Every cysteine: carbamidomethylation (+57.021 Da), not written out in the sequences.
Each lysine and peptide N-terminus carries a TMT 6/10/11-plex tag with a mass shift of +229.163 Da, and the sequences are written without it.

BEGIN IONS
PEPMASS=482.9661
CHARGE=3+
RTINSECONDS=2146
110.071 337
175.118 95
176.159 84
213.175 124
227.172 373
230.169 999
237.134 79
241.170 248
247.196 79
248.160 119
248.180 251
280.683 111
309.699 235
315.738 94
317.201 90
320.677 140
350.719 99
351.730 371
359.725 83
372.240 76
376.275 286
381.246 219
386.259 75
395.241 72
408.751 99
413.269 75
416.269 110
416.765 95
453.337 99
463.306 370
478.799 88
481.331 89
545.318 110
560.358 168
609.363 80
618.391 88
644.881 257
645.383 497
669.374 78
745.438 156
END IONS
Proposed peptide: KDGGPASK (prob. 98%)
Molecular formula: C55[13C]12H114N13[15N]3O18
Theoretical neutral mass: 1445.8811 Da
Error: -3.2 ppm
Explained intensity: 32%
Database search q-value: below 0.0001
Source protein: SWI/SNF complex subunit SMARCC1 (Smarcc1, P97496)
Location: 33-40
Taxon: Mus musculus
Measured neutral mass: 1445.876 Da
Residues the ladder does not order: K1-D2, P5-A6
Assignments: 376.275 = y1, 463.306 = y2, 745.438 = y6, 351.730 = b2++, 408.751 = b4++, 230.169 = whole tag

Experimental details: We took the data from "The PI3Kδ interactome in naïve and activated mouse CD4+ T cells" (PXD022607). The sample was taken from Mus musculus. Experimental condition: material: CD4+ T cell blasts; extract: streptavidin affinity purification; mixed: p110δ-AviTag vs control pull-down, unstimulated vs TCR-stimulated. The protease used was trypsin. Precursors were fragmented using HCD; instrument: Q Exactive Plus.